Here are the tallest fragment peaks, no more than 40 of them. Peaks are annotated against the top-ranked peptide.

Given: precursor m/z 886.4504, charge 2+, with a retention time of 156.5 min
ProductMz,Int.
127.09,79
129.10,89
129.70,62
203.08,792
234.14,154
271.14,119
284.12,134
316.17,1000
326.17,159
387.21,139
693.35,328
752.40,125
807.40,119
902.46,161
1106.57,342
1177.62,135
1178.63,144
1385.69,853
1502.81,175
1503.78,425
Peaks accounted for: y1-H2O 129.10, b2 203.08, int PGE 284.12, b3 316.17, b4 387.21, y13 2+ 693.35, y8 902.46, y13 1385.69
Rank 1: AMLAPGESITVTSFYGK
Assignment confidence: highly likely, 90%
Competing matches: n/a
Mods: none; Calculated monoisotopic mass: 1770.8862 Da; Precursor error: +0.0 ppm; Explained intensity: 63%; Bonds covered: 4 of 16; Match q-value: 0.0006; Protein match: Uncharacterized protein (THAPSDRAFT_22483, B8C0M3)

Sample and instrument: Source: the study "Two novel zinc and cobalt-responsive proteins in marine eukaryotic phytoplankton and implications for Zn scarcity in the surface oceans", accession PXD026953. The digesting enzyme was trypsin. Instrument used: Q Exactive.